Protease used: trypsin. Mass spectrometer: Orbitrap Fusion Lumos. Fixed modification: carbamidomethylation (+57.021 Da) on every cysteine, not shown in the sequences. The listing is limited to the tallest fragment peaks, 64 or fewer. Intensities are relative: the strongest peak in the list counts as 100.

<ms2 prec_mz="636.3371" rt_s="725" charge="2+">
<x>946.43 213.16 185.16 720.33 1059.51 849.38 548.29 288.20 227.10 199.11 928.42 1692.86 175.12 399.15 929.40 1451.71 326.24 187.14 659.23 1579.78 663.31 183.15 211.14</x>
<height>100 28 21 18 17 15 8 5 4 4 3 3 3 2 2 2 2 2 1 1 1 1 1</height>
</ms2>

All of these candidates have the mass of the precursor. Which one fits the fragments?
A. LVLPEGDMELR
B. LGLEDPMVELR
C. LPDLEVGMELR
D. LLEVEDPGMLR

LVLPEGDMELR, listed as A. How many b and y ions match? 10 for A, 2 for B, 4 for C and 2 for D.

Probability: 99%
Fragment assignments:
| m/z | ion |
|---|---|
| 175.12 | y1 |
| 288.20 | y2 |
| 548.29 | y4 |
| 663.31 | y5 |
| 720.33 | y6 |
| 849.38 | y7 |
| 946.43 | y8 |
| 1059.51 | y9 |
| 213.16 | b2 |
| 326.24 | b3 |
| 928.42 | y8-H2O |
| 929.40 | y8-NH3 |
| 185.16 | a2 |
| 183.15 | internal-LP-CO |
| 199.11 | internal-PE-CO |
| 211.14 | internal-LP |
| 227.10 | internal-PE |
| 399.15 | internal-PEGD |
| 659.23 | internal-PEGDME |